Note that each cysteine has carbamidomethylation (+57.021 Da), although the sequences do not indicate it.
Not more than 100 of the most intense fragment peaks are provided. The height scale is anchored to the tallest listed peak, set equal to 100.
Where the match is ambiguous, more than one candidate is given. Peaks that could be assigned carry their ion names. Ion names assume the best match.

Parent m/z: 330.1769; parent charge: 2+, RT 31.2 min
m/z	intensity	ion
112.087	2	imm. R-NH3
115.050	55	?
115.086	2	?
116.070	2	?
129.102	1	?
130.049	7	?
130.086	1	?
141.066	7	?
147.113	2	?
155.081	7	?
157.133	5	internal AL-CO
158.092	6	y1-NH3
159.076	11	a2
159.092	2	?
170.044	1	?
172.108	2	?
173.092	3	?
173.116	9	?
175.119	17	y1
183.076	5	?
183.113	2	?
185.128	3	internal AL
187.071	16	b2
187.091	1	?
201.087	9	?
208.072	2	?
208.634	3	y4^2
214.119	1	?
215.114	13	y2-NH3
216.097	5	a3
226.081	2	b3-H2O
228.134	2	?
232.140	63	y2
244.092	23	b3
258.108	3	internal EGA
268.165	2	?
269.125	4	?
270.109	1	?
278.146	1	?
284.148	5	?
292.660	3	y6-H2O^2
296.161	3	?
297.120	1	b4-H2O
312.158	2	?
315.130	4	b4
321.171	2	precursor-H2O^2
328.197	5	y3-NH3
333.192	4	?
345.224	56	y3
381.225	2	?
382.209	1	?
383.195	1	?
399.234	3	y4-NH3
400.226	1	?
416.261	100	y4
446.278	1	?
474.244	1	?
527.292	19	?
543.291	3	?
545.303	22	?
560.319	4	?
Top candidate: GEGALGR [0.95]
Mods: none
Formula: C26H46N10O10
Calculated monoisotopic mass: 658.3398 Da
Matched intensity: 63%
Bonds covered: 5 of 6
Protein: Uncharacterized protein (Q3ULS9)
Organism: Mus musculus
Measured neutral mass: 658.339 Da

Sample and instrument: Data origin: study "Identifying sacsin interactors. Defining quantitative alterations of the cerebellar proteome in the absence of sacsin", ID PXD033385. Organisms in this study: Homo sapiens and Mus musculus. Experimental condition: strain: C57BL/6; material: cerebellum; genotype: Sacs knockout; extract: whole tissue lysate (8 M urea); method: Orbitrap Exploris 480. Enzymatic digestion was performed using trypsin. Fragmentation used: HCD.